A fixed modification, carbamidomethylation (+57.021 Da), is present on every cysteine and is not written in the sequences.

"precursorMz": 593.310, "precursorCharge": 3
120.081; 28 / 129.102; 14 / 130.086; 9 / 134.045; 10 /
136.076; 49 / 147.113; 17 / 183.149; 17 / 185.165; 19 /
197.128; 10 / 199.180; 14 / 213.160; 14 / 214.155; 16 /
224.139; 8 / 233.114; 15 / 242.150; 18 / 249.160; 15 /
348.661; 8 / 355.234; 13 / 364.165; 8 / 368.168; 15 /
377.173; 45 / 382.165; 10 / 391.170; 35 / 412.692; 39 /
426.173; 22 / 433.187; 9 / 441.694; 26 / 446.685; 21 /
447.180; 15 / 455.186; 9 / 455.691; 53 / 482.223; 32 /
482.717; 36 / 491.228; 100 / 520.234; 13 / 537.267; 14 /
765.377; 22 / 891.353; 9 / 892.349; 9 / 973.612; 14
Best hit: VIISGGMGGGAIDIFNEK
Probability correct: 60%
Precursor neutral mass: 1776.908 Da
Ion assignments:
120.081	immonium F
129.102	y1-H2O
130.086	y1-NH3
147.113	y1
185.165	a2
213.160	b2
520.234	y4-NH3
537.267	y4
765.377	y6

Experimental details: Sample species: Dehalobacter restrictus. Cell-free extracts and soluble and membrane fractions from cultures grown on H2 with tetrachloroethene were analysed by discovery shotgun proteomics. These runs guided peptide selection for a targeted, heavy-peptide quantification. Digestion protease: trypsin. Measured on Orbitrap Exploris 480 (HCD).